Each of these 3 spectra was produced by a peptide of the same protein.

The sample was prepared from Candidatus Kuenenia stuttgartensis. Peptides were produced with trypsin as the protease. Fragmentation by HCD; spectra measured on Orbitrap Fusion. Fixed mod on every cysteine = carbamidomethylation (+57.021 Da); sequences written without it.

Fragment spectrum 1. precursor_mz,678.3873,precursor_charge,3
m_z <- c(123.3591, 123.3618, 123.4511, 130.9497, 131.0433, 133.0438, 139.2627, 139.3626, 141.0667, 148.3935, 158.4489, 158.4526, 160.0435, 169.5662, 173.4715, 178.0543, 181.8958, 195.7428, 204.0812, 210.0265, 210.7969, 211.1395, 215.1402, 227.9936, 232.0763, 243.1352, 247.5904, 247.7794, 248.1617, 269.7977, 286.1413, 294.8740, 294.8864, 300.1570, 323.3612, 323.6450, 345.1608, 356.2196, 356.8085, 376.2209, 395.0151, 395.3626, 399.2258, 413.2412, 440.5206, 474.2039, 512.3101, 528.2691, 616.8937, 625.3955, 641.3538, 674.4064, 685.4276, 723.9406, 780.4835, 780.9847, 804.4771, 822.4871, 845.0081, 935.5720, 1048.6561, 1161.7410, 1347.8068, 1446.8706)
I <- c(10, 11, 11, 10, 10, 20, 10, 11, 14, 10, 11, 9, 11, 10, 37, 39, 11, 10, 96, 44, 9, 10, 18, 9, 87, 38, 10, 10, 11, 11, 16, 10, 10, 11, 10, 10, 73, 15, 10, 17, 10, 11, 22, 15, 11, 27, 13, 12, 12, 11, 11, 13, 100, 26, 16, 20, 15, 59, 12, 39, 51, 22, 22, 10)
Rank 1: CALEIVDAILLHPLVGATK [confident, 99%]
Peak labels: 685.43 -> y7, 204.08 -> a2, 232.08 -> b2, 345.16 -> b3, 822.49 -> y8, 1048.66 -> y10, 935.57 -> y9, 243.14 -> internal-LE, 474.20 -> b4, 723.94 -> y14²⁺, 1161.74 -> y11, 399.23 -> internal-IVDA, 1347.81 -> y13, 780.98 -> y15²⁺+i, 133.04 -> a1, 215.14 -> internal-LE-CO, 376.22 -> y4, 780.48 -> y15²⁺, 286.14 -> internal-VDA, 413.24 -> internal-DAIL, 804.48 -> y8-H2O, 356.22 -> internal-LEI, 674.41 -> y13²⁺, 845.01 -> y16²⁺, 616.89 -> y12²⁺, 300.16 -> internal-DAI, 248.16 -> y2, 1446.87 -> y14

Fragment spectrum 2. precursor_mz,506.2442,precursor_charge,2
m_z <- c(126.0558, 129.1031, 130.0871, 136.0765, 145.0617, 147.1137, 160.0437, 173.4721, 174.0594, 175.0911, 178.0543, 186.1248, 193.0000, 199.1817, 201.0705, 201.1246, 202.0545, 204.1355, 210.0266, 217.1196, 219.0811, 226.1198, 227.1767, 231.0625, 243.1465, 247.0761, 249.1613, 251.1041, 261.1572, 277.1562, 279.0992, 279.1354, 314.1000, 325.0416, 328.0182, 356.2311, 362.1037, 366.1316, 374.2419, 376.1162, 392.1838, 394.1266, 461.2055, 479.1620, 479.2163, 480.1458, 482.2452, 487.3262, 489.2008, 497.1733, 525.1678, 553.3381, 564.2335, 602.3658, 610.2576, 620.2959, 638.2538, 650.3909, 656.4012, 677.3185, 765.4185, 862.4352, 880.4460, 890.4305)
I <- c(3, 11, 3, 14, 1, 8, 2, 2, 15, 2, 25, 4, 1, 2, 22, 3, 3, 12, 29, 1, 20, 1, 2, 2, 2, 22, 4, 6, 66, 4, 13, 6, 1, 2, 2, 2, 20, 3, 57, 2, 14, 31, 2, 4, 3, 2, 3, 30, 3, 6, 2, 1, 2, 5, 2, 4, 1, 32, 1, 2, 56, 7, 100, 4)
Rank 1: MDDYLLGGK [confident, 99%]
Peak labels: 880.45 -> y8, 261.16 -> y3, 374.24 -> y4, 765.42 -> y7, 650.39 -> y6, 394.13 -> internal-DDY, 487.33 -> y5, 247.08 -> b2, 362.10 -> b3, 219.08 -> a2, 136.08 -> imm. Y, 392.18 -> internal-DYL, 279.10 -> internal-DY, 204.14 -> y2, 129.10 -> y1-H2O, 147.11 -> y1, 862.44 -> y8-H2O, 497.17 -> a4, 251.10 -> internal-DY-CO, 277.16 -> internal-YL, 186.12 -> y2-H2O, 249.16 -> internal-YL-CO, 130.09 -> y1-NH3, 231.06 -> internal-DD, 525.17 -> b4, 199.18 -> internal-LL-CO, 227.18 -> internal-LL, 356.23 -> y4-H2O, 610.26 -> a5, 243.15 -> y3-H2O, 638.25 -> b5

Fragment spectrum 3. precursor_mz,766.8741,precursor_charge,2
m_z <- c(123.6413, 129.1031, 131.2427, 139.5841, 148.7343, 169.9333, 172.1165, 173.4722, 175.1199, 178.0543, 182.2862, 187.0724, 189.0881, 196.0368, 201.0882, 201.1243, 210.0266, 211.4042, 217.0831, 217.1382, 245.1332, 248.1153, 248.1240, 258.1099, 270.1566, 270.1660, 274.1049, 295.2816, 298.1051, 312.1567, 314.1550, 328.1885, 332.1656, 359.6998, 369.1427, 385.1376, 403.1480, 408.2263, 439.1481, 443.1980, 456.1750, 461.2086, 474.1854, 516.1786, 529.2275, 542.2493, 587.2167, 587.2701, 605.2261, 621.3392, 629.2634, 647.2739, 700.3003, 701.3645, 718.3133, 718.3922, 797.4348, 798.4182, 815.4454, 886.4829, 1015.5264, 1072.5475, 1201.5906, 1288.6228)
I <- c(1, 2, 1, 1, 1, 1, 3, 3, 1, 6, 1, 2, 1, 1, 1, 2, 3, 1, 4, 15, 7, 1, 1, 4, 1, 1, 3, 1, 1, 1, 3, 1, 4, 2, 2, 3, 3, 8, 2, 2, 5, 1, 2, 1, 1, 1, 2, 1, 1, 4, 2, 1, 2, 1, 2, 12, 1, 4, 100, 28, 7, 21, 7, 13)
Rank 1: MLSEGEAPPPTFTR [confident, 99%]
Peak labels: 815.45 -> y7, 886.48 -> y8, 1072.55 -> y10, 217.14 -> a2, 1288.62 -> y12, 718.39 -> y6, 408.23 -> y7²⁺, 245.13 -> b2, 1015.53 -> y9, 1201.59 -> y11, 258.11 -> internal-GEA, 332.17 -> b3, 217.08 -> internal-SE, 798.42 -> y7-NH3, 621.34 -> y5, 403.15 -> internal-SEGE, 274.10 -> internal-SEG, 314.16 -> b3-H2O, 443.20 -> b4-H2O, 700.30 -> b7-H2O, 629.26 -> b6-H2O, 718.31 -> b7, 187.07 -> internal-EG, 201.12 -> internal-LS, 701.36 -> y13²⁺, 201.09 -> internal-EA, 797.43 -> y7-H2O, 189.09 -> internal-SE-CO, 461.21 -> b4, 647.27 -> b6, 175.12 -> y1

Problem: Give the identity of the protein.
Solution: Sulfate adenylyltransferase (sat, Q1Q354, Kuenenia stuttgartiensis).

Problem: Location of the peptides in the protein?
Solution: MDDYLLGGK (151-159), CALEIVDAILLHPLVGATK (212-230), MLSEGEAPPPTFTR (361-374).

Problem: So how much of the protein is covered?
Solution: 11%, that is 42 of 389 residues.